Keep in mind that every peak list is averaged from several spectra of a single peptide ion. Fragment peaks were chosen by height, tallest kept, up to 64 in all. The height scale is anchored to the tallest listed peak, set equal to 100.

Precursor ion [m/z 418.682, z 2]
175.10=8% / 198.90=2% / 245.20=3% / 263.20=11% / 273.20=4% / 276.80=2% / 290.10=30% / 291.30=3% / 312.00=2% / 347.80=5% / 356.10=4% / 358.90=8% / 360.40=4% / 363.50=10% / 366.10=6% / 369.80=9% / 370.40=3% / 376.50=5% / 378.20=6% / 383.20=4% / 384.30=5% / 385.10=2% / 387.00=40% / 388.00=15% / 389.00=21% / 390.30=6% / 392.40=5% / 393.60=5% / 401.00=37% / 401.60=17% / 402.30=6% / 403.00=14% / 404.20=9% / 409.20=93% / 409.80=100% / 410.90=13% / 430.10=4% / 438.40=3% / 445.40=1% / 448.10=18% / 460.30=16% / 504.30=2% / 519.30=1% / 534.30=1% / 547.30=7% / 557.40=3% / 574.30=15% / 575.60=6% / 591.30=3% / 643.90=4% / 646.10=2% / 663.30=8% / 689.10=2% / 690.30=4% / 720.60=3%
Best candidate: M(+15.99)DNAVDR (99%)
Formula: C31H53N11O14S | Calculated mass: 835.3494 Da | Explained intensity: 35% | Source protein: Phosphoenolpyruvate synthase regulatory protein (ppsR, P0A8A4) | Location: 1-7 | Order taken from the database: M1-D2
Explained peaks: y1 (175.10), b2-18 (245.20), b2 (263.20), y2-17 (273.20), y2 (290.10), prec-18^2 (409.80), b4-18 (430.10), b4 (448.10), y4 (460.30), b5 (547.30), y5 (574.30)

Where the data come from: Biological source: Escherichia coli. Frag. method: CID. The fragment scans are low resolution (about ±0.5 m/z).